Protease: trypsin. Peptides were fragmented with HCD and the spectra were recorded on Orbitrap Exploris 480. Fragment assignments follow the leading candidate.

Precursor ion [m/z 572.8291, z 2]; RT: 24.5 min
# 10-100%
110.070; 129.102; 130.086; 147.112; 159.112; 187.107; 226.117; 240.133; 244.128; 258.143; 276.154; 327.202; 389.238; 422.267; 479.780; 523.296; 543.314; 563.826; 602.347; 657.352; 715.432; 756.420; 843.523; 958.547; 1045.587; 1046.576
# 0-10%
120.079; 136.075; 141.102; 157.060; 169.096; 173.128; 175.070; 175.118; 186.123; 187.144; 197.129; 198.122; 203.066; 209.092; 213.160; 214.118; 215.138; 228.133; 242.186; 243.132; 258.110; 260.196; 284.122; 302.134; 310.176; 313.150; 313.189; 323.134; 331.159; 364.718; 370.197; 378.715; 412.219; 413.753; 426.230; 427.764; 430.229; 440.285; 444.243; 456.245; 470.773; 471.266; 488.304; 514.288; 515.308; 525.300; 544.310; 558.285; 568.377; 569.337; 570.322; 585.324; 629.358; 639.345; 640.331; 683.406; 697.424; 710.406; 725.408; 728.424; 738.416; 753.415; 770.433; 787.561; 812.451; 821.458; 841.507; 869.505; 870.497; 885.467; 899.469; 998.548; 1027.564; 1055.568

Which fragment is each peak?
  147.112 y1 +K
  276.154 y2 +E
  389.238 y3 +L
  488.304 y4 +V
  602.347 y5 +N
  715.432 y6 +I
  843.523 y7 +K
  422.267 y7 2+
  958.547 y8 +D
  479.780 y8 2+
  1045.587 y9 +S
  523.296 y9 2+
  187.107 b2 +VS
  302.134 b3 +D
  430.229 b4 +K
  543.314 b5 +I
  657.352 b6 +N
  756.420 b7 +V
  378.715 b7 2+
  869.505 b8 +L
  998.548 b9 +E
  129.102 y1-H2O
  130.086 y1-NH3
  258.143 y2-H2O
  585.324 y5-NH3
  697.424 y6-H2O
  413.753 y7-NH3 2+
  470.773 y8-H2O 2+
  471.266 y8-NH3 2+
  1027.564 y9-H2O
  514.288 y9-H2O 2+
  169.096 b2-H2O
  284.122 b3-H2O
  412.219 b4-H2O
  525.300 b5-H2O
  639.345 b6-H2O
  640.331 b6-NH3
  738.416 b7-H2O
  370.197 b7-NH3 2+
  159.112 a2
  629.358 a6
  728.424 a7
  841.507 a8
  563.826 prec-H2O 2+
  175.070 int. SD-CO
  186.123 int. NV-CO
  203.066 int. SD
  213.160 int. VL
  214.118 int. NV
  215.138 int. LE-CO
  228.133 int. IN
  242.186 int. KI
  243.132 int. LE
  244.128 int. DK
  313.150 int. SDK-H2O
  327.202 int. INV
  331.159 int. SDK
  440.285 int. INVL
  444.243 int. SDKI
  456.245 int. NVLE

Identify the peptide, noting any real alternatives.
VSDKINVLEK, probability 99%

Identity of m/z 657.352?
Assignment for m/z 657.352: b6, i.e. the first 6 residues (VSDKIN), charge 1+.